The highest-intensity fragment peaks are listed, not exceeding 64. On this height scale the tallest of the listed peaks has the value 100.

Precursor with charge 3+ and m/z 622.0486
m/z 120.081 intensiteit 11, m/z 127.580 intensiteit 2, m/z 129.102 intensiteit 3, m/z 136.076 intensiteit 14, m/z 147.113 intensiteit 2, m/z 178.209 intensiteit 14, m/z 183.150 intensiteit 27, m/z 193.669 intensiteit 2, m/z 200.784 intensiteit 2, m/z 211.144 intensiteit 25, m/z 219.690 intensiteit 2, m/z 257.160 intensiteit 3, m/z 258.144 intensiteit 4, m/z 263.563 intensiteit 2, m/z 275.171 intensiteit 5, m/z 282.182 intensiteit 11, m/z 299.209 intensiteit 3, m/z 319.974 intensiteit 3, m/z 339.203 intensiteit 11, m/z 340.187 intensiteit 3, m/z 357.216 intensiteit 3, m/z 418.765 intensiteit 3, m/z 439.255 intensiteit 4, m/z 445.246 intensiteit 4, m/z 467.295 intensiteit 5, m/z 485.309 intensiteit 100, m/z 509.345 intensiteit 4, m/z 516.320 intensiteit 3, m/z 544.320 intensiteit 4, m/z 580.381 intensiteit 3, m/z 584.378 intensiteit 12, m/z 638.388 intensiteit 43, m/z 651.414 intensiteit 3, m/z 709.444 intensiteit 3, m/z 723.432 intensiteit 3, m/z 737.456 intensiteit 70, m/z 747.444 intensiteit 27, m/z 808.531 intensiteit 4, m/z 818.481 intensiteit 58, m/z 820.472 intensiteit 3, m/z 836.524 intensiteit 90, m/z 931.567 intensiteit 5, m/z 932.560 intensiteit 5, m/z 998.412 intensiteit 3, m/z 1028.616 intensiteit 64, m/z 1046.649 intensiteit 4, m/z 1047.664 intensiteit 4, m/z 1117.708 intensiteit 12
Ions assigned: 485.31 y4, 836.52 b8, 737.46 b7, 1028.62 y9, 818.48 y7, 638.39 b6, 183.15 internal-IP-CO, 747.44 y6, 211.14 internal-IP, 136.08 imm. Y, 1117.71 b11, 584.38 y5, 339.20 internal-PIQ, 282.18 b3-NH3, 467.30 b9(2+), 275.17 y2, 931.57 y8, 439.26 internal-PIEV, 258.14 y2-NH3, 509.35 b5, 445.25 internal-PLAY, 808.53 a8, 418.77 b8(2+), 340.19 internal-PIE, 257.16 y2-H2O, 299.21 b3, 129.10 y1-H2O, 147.11 y1
Assignment: KGIPIEVVPLAYVPIQK
Estimated confidence: very strong, 99%
Mods: none
Elemental formula: C90H150N20O22
Theoretical neutral mass: 1863.1234 Da
Intensity explained: 89%
Backbone bonds with an ion: 12 of 16
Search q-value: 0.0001
Species: Trichoplusia ni
Measured neutral mass: 1863.124 Da

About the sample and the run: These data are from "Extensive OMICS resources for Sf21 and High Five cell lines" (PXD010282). Organisms in this study: Spodoptera frugiperda and Trichoplusia ni. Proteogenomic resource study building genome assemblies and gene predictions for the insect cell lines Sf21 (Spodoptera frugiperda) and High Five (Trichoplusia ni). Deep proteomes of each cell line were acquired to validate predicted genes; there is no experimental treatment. Cleavage enzyme: trypsin. Fragment peaks have been charge-reduced to 1+ wherever their charge could be determined.